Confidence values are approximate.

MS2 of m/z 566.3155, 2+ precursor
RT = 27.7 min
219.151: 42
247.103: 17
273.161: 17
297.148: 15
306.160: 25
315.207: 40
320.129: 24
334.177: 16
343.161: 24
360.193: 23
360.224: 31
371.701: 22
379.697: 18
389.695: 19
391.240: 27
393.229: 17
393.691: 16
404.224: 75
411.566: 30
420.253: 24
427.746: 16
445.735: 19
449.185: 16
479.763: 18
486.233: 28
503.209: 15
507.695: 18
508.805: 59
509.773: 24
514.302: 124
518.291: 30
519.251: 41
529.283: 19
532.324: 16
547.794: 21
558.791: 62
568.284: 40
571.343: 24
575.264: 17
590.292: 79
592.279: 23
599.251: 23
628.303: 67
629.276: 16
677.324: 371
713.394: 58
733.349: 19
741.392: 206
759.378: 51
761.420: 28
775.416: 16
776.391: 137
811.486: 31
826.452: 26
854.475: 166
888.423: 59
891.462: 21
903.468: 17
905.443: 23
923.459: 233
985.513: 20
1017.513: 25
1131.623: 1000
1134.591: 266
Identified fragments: y3 at 391.240, y7 at 761.420, y9++ at 508.805, b4 at 486.233, b6 at 628.303, b7 at 741.392, b8 at 854.475, b8++ at 427.746, b9 at 985.513, a7 at 713.394, p at 1131.623
ID: DVRDAAILMK, probability 90%
Modifications: none
Mass error: +4.1 ppm
Bond coverage: 7 of 9
Protein match: Glutamyl-tRNA(Gln) amidotransferase subunit A (gatA, Q577Z3)

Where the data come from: The sample under study is from Brucella abortus. Recorded for this sample: material: cell lysate; extract: Strep-tag affinity pull-down of MpcA (MagStrep XT beads). The proteins were cleaved with trypsin. Spectrometer: timsTOF Pro.